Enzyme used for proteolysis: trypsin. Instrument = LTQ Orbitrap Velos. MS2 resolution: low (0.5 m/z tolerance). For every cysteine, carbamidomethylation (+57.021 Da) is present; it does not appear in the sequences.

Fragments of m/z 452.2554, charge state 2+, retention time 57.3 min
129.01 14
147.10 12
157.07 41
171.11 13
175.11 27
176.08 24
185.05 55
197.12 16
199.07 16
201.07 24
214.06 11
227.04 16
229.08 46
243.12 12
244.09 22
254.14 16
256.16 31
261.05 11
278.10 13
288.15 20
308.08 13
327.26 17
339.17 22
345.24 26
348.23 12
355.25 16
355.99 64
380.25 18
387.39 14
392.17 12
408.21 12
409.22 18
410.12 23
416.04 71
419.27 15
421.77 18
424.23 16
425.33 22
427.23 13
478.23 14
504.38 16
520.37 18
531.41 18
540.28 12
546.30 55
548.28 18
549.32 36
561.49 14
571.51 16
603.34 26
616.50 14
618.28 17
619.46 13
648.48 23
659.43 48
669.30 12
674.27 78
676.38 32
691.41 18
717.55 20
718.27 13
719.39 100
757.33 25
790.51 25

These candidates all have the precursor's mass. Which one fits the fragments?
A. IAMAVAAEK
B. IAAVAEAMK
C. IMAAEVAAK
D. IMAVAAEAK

Answer: B, IAAVAEAMK. Ion types: b and y; matched: 6 for A, 11 for B, 5 for C and 4 for D.

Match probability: 99%
Annotated peaks: 147.10 [y1] | 157.07 [a2] | 185.05 [b2] | 256.16 [b3] | 278.10 [y2] | 355.25 [b4] | 408.21 [b5-H2O] | 478.23 [y4] | 549.32 [y5] | 648.48 [y6] | 719.39 [y7] | 757.33 [b8] | 790.51 [y8]